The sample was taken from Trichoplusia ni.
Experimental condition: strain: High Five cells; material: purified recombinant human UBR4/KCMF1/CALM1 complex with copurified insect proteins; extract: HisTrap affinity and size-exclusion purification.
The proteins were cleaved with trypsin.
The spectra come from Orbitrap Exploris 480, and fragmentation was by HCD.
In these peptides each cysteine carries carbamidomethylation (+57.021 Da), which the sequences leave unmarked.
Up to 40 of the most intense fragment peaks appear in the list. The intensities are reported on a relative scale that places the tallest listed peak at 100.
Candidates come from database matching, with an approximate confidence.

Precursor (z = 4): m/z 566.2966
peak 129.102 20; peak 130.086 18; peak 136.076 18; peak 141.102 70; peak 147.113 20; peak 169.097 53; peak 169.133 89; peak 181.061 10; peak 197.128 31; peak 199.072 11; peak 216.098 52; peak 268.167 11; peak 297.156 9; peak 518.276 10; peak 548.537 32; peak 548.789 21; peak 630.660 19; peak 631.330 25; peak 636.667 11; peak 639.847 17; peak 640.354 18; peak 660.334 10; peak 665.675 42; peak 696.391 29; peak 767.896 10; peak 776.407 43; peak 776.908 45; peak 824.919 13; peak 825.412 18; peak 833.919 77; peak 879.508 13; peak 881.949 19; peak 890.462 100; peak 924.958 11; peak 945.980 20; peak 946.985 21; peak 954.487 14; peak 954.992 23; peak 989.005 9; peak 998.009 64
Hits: {"APVSQLDCLQRDNYIRSVK": "near certain"}
Elemental formula: C96H160N30O31S | Calculated monoisotopic mass: 2261.1586 Da | Matched intensity: 91% | Bonds covered: 11 of 18 | Protein: LOW QUALITY PROTEIN: protein groucho-like (LOC113503535, A0A7E5WLZ3) | Order not shown by the fragments: Q10-D12, N13-V18
Matched peaks:
peak 129.102 20 [y1-H2O]; peak 130.086 18 [y1-NH3]; peak 136.076 18 [Imm-Y]; peak 141.102 70 [a2]; peak 147.113 20 [y1]; peak 169.097 53 [b2]; peak 169.133 89 [internal PV-CO]; peak 181.061 10 [none]; peak 197.128 31 [internal PV]; peak 199.072 11 [none]; peak 216.098 52 [internal SQ]; peak 268.167 11 [b3]; peak 297.156 9 [none]; peak 518.276 10 [none]; peak 548.537 32 [y18^4+]; peak 548.789 21 [y18^4+ 13C]; peak 630.660 19 [none]; peak 631.330 25 [y10-NH3^2+]; peak 636.667 11 [y15^3+]; peak 639.847 17 [y10^2+]; peak 640.354 18 [y10^2+ 13C]; peak 660.334 10 [none]; peak 665.675 42 [y16^3+]; peak 696.391 29 [y11^2+]; peak 767.896 10 [y12-NH3^2+]; peak 776.407 43 [y12^2+]; peak 776.908 45 [y12^2+ 13C]; peak 824.919 13 [y13-H2O^2+]; peak 825.412 18 [y13-NH3^2+]; peak 833.919 77 [y13^2+]; peak 879.508 13 [y7]; peak 881.949 19 [y14-NH3^2+]; peak 890.462 100 [y14^2+]; peak 924.958 11 [none]; peak 945.980 20 [y15-NH3^2+]; peak 946.985 21 [none]; peak 954.487 14 [y15^2+]; peak 954.992 23 [y15^2+ 13C]; peak 989.005 9 [y16-H2O^2+]; peak 998.009 64 [y16^2+]